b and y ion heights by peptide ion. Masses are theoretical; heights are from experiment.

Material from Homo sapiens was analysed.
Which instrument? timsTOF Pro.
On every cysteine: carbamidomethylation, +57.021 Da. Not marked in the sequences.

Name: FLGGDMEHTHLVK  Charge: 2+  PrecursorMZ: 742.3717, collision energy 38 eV
246.181 ... 50 y2
359.265 ... 7 y3
597.372 ... 53 y5
734.431 ... 30 y6
750.313 ... 100 b7
887.372 ... 36 b8
994.514 ... 30 y8
1125.478 ... 35 b10
1166.562 ... 47 y10
1223.584 ... 40 y11
1238.562 ... 45 b11
1337.631 ... 41 b12

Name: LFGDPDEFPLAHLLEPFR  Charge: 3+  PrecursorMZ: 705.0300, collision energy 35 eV
318.181 ... 78 b3
419.240 ... 65 y3
433.208 ... 74 b4
491.777 ... 63 y8 2+
530.261 ... 57 b5
548.283 ... 46 y4
596.846 ... 99 y10 2+
661.367 ... 34 y5
670.380 ... 40 y11 2+
774.451 ... 29 y6
840.941 ... 100 y14 2+
898.454 ... 70 y15 2+
911.510 ... 32 y7
926.965 ... 90 y16 2+
1000.499 ... 46 y17 2+
1095.631 ... 56 y9
1192.684 ... 33 y10
1339.752 ... 25 y11

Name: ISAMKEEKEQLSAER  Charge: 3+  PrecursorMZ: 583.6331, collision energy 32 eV
375.199 ... 82 y3
395.194 ... 6 b7 2+
462.231 ... 41 y4
545.280 ... 42 y9 2+
575.315 ... 28 y5
673.849 ... 71 y11 2+
703.373 ... 100 y6
739.369 ... 67 y12 2+
832.416 ... 40 y7
960.511 ... 27 y8
1174.577 ... 37 b10
1218.596 ... 30 y10
1477.732 ... 53 y12

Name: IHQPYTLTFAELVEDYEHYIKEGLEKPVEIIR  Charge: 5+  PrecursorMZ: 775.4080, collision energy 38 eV
320.166 ... 55 b5 2+
363.729 ... 54 y6 2+
379.209 ... 92 b3
427.232 ... 37 b7 2+
427.777 ... 73 y7 2+
477.756 ... 33 b8 2+
492.298 ... 62 y8 2+
530.330 ... 35 y4
548.840 ... 71 y9 2+
551.290 ... 81 b9 2+
577.351 ... 70 y10 2+
586.809 ... 80 b10 2+
639.325 ... 92 b5
641.872 ... 56 y11 2+
651.330 ... 45 b11 2+
705.919 ... 77 y12 2+
726.451 ... 90 y6
740.373 ... 48 b6
762.461 ... 70 y13 2+
843.993 ... 39 y14 2+
853.457 ... 50 b7
854.546 ... 39 y7
912.523 ... 50 y15 2+
954.504 ... 75 b8
977.044 ... 58 y16 2+
983.588 ... 69 y8
1058.575 ... 100 y17 2+
1096.672 ... 11 y9
1101.573 ... 17 b9
1116.089 ... 54 y18 2+
1153.694 ... 26 y10
1172.610 ... 38 b10
1180.610 ... 54 y19 2+
1230.145 ... 32 y20 2+
1282.737 ... 14 y11
1286.687 ... 43 y21 2+
1301.652 ... 74 b11
1410.832 ... 23 y12
1523.916 ... 13 y13

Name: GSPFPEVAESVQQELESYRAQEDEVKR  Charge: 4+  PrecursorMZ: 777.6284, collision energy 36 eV
402.282 ... 84 y3
531.325 ... 49 y4
646.352 ... 41 y5
690.847 ... 46 y11 2+
714.346 ... 65 b7
755.368 ... 55 y12 2+
785.383 ... 47 b8
811.910 ... 44 y13 2+
876.432 ... 100 y14 2+
914.425 ... 51 b9
940.461 ... 69 y15 2+
1001.457 ... 7 b10
1004.490 ... 29 y16 2+
1054.024 ... 53 y17 2+
1097.540 ... 51 y18 2+
1100.526 ... 44 b11
1197.580 ... 61 y20 2+
1228.584 ... 57 b12
1247.114 ... 68 y21 2+

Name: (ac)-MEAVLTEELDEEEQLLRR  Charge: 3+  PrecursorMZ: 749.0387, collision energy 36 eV
303.101 ... 29 b2
374.138 ... 46 b3
473.206 ... 22 b4
536.791 ... 28 y8 2+
557.388 ... 44 y4
586.291 ... 43 b5
594.304 ... 27 y9 2+
650.846 ... 37 y10 2+
685.447 ... 17 y5
687.338 ... 13 b6
715.368 ... 35 y11 2+
779.889 ... 64 y12 2+
830.413 ... 50 y13 2+
886.955 ... 100 y14 2+
936.489 ... 43 y15 2+
943.532 ... 15 y7
972.008 ... 68 y16 2+
1036.529 ... 48 y17 2+
1072.575 ... 22 y8

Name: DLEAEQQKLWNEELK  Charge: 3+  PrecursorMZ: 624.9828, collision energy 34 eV
358.161 ... 87 b3
429.198 ... 61 b4
518.282 ... 57 y4
530.295 ... 38 y8 2+
594.325 ... 54 y9 2+
632.325 ... 23 y5
658.354 ... 100 y10 2+
722.875 ... 48 y11 2+
758.394 ... 75 y12 2+
818.404 ... 36 y6
822.915 ... 82 y13 2+
931.488 ... 30 y7
1059.583 ... 26 y8
1187.642 ... 52 y9

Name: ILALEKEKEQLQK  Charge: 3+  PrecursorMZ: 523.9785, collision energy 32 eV
515.798 ... 100 y8 2+
516.314 ... 62 y4
580.320 ... 68 y9 2+
636.862 ... 77 y10 2+
672.380 ... 43 y11 2+
728.922 ... 71 y12 2+
773.452 ... 66 y6
1030.589 ... 75 y8
1159.632 ... 39 y9

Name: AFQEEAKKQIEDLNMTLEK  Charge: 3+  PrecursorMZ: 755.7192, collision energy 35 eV
276.155 ... 65 y2
476.214 ... 47 b4
587.317 ... 65 b10 2+
676.294 ... 38 b6
709.352 ... 100 b12 2+
795.432 ... 92 y13 2+
848.455 ... 14 y7
932.484 ... 33 b8
959.993 ... 53 y16 2+
963.482 ... 7 y8
1024.022 ... 60 y17 2+
1092.524 ... 42 y9

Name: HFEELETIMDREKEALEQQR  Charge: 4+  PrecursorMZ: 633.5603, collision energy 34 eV
431.236 ... 27 y3
443.701 ... 38 b7 2+
501.272 ... 82 y8 2+
543.220 ... 100 b4
656.304 ... 38 b5
673.363 ... 52 y5
701.358 ... 55 y11 2+
744.400 ... 77 y6
766.878 ... 35 y12 2+
785.346 ... 36 b6
823.420 ... 28 y13 2+
873.442 ... 40 y7
873.944 ... 69 y14 2+
886.394 ... 48 b7
938.465 ... 38 y15 2+
1059.528 ... 58 y17 2+
1197.584 ... 66 y19 2+

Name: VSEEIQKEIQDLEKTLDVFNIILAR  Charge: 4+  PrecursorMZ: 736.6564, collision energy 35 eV
359.240 ... 95 y3
445.193 ... 36 b4
472.324 ... 55 y4
585.408 ... 45 y5
592.812 ... 70 b10 2+
686.336 ... 30 b6
699.451 ... 100 y6
846.520 ... 17 y7
942.502 ... 46 b16 2+
943.473 ... 21 b8
1000.015 ... 63 b17 2+
1123.083 ... 49 b19 2+
1180.105 ... 43 b20 2+
1184.616 ... 13 b10

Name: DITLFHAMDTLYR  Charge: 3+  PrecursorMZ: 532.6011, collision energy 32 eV
451.266 ... 25 y3
503.742 ... 83 y8 2+
552.314 ... 100 y4
577.277 ... 53 y9 2+
633.819 ... 37 y10 2+
667.341 ... 56 y5
684.342 ... 70 y11 2+
798.381 ... 78 y6
798.414 ... 65 b7
869.419 ... 48 y7
1006.477 ... 23 y8
1266.630 ... 29 y10

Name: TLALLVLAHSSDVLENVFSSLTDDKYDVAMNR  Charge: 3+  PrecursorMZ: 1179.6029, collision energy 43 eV
512.344 ... 81 b5
556.264 ... 86 y9 2+
611.413 ... 92 b6
724.497 ... 73 b7
868.398 ... 66 y7
1320.752 ... 60 b13
1407.156 ... 100 y25 2+